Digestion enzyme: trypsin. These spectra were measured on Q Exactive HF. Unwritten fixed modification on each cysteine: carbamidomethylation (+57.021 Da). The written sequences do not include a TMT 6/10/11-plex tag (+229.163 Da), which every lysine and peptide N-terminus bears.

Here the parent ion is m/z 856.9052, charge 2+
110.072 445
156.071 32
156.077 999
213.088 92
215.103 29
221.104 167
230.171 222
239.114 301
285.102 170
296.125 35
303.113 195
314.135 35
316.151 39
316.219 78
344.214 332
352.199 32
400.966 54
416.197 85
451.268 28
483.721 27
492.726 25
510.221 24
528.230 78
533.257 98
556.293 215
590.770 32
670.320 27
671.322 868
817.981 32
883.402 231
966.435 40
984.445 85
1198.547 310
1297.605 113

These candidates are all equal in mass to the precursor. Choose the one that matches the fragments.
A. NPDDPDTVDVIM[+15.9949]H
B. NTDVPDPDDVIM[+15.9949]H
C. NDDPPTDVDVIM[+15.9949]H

A, NPDDPDTVDVIM[+15.9949]H. Number of matched b and y ions: 10 for A, 6 for B and 8 for C.

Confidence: 0.99
Peak labels:
ion	m/z
y1	156.08
y2	303.11
y3	416.20
b1	344.21
b3	556.29
b4	671.32
b6	883.40
b7	984.45
b9	1198.55
b10	1297.61
y2-CH4SO	239.11
y2-H2O	285.10
y3-CH4SO	352.20
y4-CH4SO	451.27
b7-H2O	966.44
a1	316.22
internal PD	213.09
internal VD	215.10
internal PDT-H2O	296.13
internal PDT	314.14
internal DTV	316.15
internal PDTVD	528.23
imm H	110.07
cleaved tag	230.17